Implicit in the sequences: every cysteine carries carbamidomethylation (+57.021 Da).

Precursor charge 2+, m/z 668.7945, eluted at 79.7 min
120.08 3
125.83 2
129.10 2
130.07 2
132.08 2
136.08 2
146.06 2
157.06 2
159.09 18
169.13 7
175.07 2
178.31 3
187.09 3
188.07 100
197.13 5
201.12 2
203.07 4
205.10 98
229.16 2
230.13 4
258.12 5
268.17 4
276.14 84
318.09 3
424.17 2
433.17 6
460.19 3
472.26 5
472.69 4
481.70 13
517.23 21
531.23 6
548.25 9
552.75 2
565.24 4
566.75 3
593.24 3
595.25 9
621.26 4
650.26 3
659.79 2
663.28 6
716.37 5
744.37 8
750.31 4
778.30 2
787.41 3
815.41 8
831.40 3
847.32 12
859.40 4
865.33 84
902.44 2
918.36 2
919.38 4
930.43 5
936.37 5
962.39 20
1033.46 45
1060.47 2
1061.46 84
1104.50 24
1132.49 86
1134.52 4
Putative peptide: SDDFREDPVAW
Est. probability: 99%
Formula: C59H81N15O21 | Matched intensity: 74% | Backbone bonds with an ion: 8 of 10 | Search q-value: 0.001 | Protein match: Sushi domain-containing protein 2 (SUSD2, Q9UGT4) | Observed mass: 1335.574 Da
Annotation:
120.08 3 imm. F
125.83 2 n/a
129.10 2 n/a
130.07 2 n/a
132.08 2 n/a
136.08 2 n/a
146.06 2 n/a
157.06 2 n/a
159.09 18 imm. W
169.13 7 internal PV-CO
175.07 2 a(2)
178.31 3 n/a
187.09 3 y(1)-H2O
188.07 100 n/a
197.13 5 internal PV
201.12 2 n/a
203.07 4 b(2)
205.10 98 y(1)
229.16 2 n/a
230.13 4 n/a
258.12 5 y(2)-H2O
268.17 4 internal PVA
276.14 84 y(2)
318.09 3 b(3)
424.17 2 b(7)-H2O++
433.17 6 b(7)++
460.19 3 n/a
472.26 5 y(4)
472.69 4 b(8)-H2O++
481.70 13 b(8)++
517.23 21 n/a
531.23 6 b(9)++
548.25 9 internal DFRE
552.75 2 n/a
565.24 4 n/a
566.75 3 b(10)++
593.24 3 n/a
595.25 9 n/a
621.26 4 b(5)
650.26 3 n/a
659.79 2 precursor-H2O++
663.28 6 n/a
716.37 5 n/a
744.37 8 n/a
750.31 4 b(6)
778.30 2 n/a
787.41 3 n/a
815.41 8 n/a
831.40 3 n/a
847.32 12 b(7)-H2O
859.40 4 n/a
865.33 84 b(7)
902.44 2 n/a
918.36 2 n/a
919.38 4 n/a
930.43 5 n/a
936.37 5 n/a
962.39 20 b(8)
1033.46 45 a(9)
1060.47 2 n/a
1061.46 84 b(9)
1104.50 24 a(10)
1132.49 86 b(10)
1134.52 4 y(9)

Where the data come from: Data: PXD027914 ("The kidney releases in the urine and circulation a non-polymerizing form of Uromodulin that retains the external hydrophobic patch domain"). Origin (species): Homo sapiens. Experimental condition: method: Orbitrap Fusion Lumos, chymotrypsin digest, EThcD. Protease used: chymotrypsin. Fragmented by HCD.